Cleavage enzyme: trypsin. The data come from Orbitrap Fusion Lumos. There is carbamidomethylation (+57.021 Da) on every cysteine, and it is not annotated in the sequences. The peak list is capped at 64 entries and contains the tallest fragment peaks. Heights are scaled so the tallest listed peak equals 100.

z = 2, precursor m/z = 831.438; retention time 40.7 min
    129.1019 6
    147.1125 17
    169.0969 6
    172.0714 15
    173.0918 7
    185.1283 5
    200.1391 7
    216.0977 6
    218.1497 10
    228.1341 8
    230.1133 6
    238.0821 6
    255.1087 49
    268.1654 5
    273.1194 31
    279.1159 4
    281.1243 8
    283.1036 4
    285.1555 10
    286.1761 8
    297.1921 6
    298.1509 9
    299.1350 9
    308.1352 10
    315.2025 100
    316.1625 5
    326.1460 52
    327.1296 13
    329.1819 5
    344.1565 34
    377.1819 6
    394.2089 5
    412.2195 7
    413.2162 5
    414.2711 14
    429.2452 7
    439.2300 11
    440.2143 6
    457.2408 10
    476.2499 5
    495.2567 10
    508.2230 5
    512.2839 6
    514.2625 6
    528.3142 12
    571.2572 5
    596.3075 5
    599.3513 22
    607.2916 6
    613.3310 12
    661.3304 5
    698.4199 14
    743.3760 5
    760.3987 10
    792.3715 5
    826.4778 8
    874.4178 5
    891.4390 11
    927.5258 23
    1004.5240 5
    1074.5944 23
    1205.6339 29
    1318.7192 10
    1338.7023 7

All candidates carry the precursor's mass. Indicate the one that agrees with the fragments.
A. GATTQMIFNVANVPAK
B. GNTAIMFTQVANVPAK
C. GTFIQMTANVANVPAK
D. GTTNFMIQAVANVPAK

B, peptide GNTAIMFTQVANVPAK. b and y ions with a match: 8 for A, 16 for B, 7 for C and 7 for D.

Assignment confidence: confident, 99%
Identified fragments: 129.10 [y1-H2O]; 147.11 [y1]; 169.10 [int. PA]; 172.07 [b2]; 173.09 [int. TA]; 185.13 [int. AI]; 200.14 [y2-H2O]; 216.10 [int. NT]; 218.15 [y2]; 228.13 [int. QV]; 230.11 [int. TQ]; 255.11 [b3-H2O]; 268.17 [int. VPA]; 273.12 [b3]; 279.12 [int. MF]; 285.16 [int. VAN]; 286.18 [int. TAI]; 297.19 [y3-H2O]; 315.20 [y3]; 316.16 [a4]; 326.15 [b4-H2O]; 327.13 [b4-NH3]; 329.18 [int. TQV]; 344.16 [b4]; 377.18 [int. FTQ]; 413.22 [int. QVAN]; 414.27 [y4]; 429.25 [a5]; 439.23 [b5-H2O]; 440.21 [b5-NH3]; 457.24 [b5]; 476.25 [int. FTQV]; 508.22 [int. MFTQ]; 528.31 [y5]; 571.26 [b6-NH3]; 599.35 [y6]; 698.42 [y7]; 826.48 [y8]; 927.53 [y9]; 1074.59 [y10]; 1205.63 [y11]; 1318.72 [y12]